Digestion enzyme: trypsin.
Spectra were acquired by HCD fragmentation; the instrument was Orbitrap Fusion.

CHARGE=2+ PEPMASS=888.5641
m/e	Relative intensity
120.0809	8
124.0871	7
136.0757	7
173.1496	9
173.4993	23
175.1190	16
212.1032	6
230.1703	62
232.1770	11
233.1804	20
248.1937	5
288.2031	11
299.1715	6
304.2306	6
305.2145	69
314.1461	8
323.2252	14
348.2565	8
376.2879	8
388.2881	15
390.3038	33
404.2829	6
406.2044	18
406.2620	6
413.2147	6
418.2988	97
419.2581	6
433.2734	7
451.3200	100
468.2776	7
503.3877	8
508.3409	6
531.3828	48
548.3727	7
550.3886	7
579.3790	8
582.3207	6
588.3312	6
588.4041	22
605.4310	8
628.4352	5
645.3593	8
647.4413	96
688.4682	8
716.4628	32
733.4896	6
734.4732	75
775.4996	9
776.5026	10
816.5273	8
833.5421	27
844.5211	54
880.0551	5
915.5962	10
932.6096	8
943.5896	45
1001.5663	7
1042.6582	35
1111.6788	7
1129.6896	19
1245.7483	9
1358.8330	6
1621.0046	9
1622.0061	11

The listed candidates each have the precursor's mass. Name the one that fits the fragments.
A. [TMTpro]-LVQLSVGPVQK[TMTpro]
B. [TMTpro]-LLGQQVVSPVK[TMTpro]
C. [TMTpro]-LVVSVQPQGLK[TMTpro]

B, i.e. [TMTpro]-LLGQQVVSPVK[TMTpro]. Count of matched b and y ions: 5 for A, 16 for B and 3 for C.

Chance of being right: 0.99
Ions assigned: 299.17 internal LGQ, 305.21 whole tag, 314.15 internal GQQ, 390.30 a1, 413.21 internal GQQV, 418.30 b1, 451.32 y1, 503.39 a2, 531.38 b2, 550.39 y2, 588.40 b3, 647.44 y3, 688.47 a4, 716.46 b4, 734.47 y4, 816.53 a5, 833.54 y5, 844.52 b5, 880.06 precursor-NH3++, 915.60 a6, 932.61 y6, 943.59 b6, 1042.66 b7, 1111.68 b8-H2O, 1129.69 b8, 1245.75 y9, 1358.83 y10